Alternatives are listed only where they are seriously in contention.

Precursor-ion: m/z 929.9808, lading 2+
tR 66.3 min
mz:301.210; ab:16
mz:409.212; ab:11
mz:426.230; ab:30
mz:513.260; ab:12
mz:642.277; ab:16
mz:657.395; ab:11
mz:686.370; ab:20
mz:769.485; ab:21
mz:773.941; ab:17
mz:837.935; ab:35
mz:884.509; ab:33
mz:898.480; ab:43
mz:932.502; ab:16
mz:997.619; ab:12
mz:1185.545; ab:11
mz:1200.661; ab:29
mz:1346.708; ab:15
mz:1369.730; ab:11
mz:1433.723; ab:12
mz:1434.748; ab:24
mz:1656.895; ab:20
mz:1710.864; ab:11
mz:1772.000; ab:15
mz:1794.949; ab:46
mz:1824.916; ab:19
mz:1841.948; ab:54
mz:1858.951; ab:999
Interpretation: SPQISM(ox)SDIDLNLKGPK
Chance of being right: 0.90
Modified residues: oxidation on M6 | Elemental formula: C79H135N21O28S | Theoretical neutral mass: 1857.9506 Da | Error: -1.9 ppm | Share of listed intensity explained: 77% | Cleavages seen: 5 of 16 | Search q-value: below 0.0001 | Taxon: Homo sapiens | Stretches of unproven order: S1-P2, Q3-I4, M6-I9, L11-K17
Peaks accounted for:
- 409.212: b4-NH3
- 426.230: b4
- 513.260: b5
- 642.277: b6-H2O
- 769.485: y7
- 837.935: y15++
- 884.509: y8
- 1185.545: b11-H2O
- 1346.708: y12
- 1433.723: y13
- 1858.951: prec

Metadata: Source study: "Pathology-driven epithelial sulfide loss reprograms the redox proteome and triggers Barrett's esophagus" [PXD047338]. Source organism: Homo sapiens. Sample details: material: esophageal biopsy. The protease used was trypsin. The spectra were recorded on timsTOF Pro 2.